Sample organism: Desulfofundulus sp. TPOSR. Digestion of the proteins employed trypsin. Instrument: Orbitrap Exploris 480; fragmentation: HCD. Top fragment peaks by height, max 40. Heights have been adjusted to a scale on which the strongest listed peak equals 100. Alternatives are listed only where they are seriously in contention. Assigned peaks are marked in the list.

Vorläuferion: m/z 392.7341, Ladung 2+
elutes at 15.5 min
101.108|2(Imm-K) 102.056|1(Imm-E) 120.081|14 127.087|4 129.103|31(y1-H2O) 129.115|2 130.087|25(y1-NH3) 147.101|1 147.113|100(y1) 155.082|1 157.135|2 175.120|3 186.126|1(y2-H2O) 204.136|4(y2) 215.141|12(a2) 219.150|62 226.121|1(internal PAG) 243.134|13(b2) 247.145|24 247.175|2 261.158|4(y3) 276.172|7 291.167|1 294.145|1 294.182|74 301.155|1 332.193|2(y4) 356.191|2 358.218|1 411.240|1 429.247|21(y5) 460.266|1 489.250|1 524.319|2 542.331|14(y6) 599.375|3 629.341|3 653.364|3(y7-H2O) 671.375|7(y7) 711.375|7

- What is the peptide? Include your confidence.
  IELPAGGK
Confidence: very high, 99%
Other contenders: none

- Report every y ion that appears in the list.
  y1, y2, y3, y4, y5, y6 and y7.

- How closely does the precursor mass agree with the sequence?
  By calculation the m/z is 392.7318, which means an error of +5.8 ppm.

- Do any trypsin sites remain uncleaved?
  No site was missed.